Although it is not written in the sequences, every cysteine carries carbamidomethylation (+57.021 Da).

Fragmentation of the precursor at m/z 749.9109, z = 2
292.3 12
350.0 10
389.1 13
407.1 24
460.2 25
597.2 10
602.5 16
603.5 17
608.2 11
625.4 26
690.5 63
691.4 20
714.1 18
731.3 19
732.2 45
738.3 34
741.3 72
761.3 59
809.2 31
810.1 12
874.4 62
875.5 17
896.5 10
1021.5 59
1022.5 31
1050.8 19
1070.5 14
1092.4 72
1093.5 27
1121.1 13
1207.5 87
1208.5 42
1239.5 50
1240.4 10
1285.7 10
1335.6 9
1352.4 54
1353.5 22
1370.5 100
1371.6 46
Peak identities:
1370.5,y12
1207.5,y11
1092.4,y10
741.3,prec-H2O²⁺
690.5,y6
874.4,y8
761.3,y7
1021.5,y9
1352.4,b12
1239.5,b11
1371.6,y12 M+1
1208.5,y11 M+1
738.3,b6
1022.5,y9 M+1
809.2,b7
1093.5,y10 M+1
625.4,b5
460.2,y4
407.1,b3
1353.5,b12 M+1
691.4,y6 M+1
875.5,y8 M+1
389.1,b3-H2O
810.1,b7 M+1
292.3,b2
608.2,b5-NH3
896.5,b8
1240.4,b11 M+1
597.2,a5
1335.6,b12-NH3
Peptide candidates:
1. KYDAFLASE(me)SLIK	90%
Formula: C70H111N15O21 | Calculated monoisotopic mass: 1497.8079 Da | Share of listed intensity explained: 86% | Bond coverage: 11 of 12 | Protein's organism: Homo sapiens

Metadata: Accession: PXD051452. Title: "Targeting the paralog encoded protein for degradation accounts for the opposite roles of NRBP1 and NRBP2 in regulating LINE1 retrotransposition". Sample: Homo sapiens. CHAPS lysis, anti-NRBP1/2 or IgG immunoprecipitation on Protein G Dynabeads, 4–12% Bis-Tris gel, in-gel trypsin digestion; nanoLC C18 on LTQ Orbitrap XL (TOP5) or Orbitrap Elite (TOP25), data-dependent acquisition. The sample: strain: MCF-7; material: cells; extract: immunoprecipitate, in-gel trypsin digest. The protease here was trypsin. MS2 resolution: low (0.5 m/z tolerance).